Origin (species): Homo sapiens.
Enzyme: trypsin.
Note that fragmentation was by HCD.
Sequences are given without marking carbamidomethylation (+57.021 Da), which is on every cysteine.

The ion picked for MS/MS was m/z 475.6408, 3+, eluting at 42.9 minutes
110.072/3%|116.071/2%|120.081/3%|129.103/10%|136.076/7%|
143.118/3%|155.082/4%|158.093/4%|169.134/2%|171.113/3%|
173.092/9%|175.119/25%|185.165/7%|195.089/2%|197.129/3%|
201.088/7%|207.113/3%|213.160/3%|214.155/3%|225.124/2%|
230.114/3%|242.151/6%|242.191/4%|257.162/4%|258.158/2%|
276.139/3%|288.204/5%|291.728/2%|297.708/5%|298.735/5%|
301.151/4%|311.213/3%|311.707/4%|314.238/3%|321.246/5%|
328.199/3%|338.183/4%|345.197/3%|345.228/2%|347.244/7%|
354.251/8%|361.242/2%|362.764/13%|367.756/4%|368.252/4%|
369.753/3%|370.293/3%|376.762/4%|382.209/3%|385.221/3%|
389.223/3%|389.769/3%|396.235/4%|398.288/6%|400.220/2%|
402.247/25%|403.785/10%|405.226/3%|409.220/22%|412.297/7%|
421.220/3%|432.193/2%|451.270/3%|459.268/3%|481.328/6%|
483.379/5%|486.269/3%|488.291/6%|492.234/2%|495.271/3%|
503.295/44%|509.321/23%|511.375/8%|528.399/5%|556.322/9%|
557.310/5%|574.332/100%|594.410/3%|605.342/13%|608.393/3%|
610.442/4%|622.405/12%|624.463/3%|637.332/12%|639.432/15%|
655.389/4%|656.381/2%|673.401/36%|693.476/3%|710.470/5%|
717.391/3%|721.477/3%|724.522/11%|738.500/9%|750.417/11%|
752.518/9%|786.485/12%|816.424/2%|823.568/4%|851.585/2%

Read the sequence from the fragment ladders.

With m/z 475.6408 and charge 3+, the precursor has a neutral mass of 1423.901 Da.

From a start of water plus a proton (19.018), the y ions read from the C-terminal end:
y1 175.119: +156.101 = R
y3 345.228: +170.109 = possibly A + V, or G + L/I
y4 402.247: +57.019 = G
y5 503.295: +101.048 = T
y6 574.332: +71.037 = A
y7 673.401: +99.069 = V
y8 786.485: +113.084 = L/I
Whole peptide (MH+) minus the last y ion: 638.42 = a gap (residues unknown)

From the N-terminus, the b series, with one proton (1.007) as its origin:
b? 398.288: +397.281 = a gap (residues unknown)
b? 511.375: +113.087 = L/I
b? 639.432: +128.057 = Q
b? 752.518: +113.086 = L/I
b? 851.585: +99.067 = V

Partial sequence: [397.281 Da]LQLVATG[170.109 Da]R. Each L may be isoleucine.

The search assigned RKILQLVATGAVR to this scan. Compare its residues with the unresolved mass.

397.281: RKI, 397.280 by calculation
170.109: AV, 170.106 by calculation
Its calculated mass is 1423.899 Da, and the precursor gives 1423.901.

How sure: very strong
Interpreted peaks: internal VA-CO at 143.118, internal AT-H2O at 155.082, y1-NH3 at 158.093, internal VA at 171.113, internal AT at 173.092, y1 at 175.119, internal LV-CO at 185.165, internal LV at 213.160, internal LQ-CO at 214.155, internal ATG at 230.114, internal LQ at 242.151, y2-NH3 at 257.162, internal ATGA at 301.151, b5-H2O++ at 311.213, b5-NH3++ at 311.707, y3-NH3 at 328.199, y3 at 345.228, b6-H2O++ at 367.756, b6-NH3++ at 368.252, a3 at 370.293, b6++ at 376.762, y4-NH3 at 385.221, b3 at 398.288, y4 at 402.247, a4 at 483.379, y5-NH3 at 486.269, y5 at 503.295, b4 at 511.375, y6-H2O at 556.322, y6-NH3 at 557.310, y6 at 574.332, b5-NH3 at 622.405, b5 at 639.432, y7-H2O at 655.389, y7 at 673.401, a6 at 724.522, b6 at 752.518, y8 at 786.485, b7 at 851.585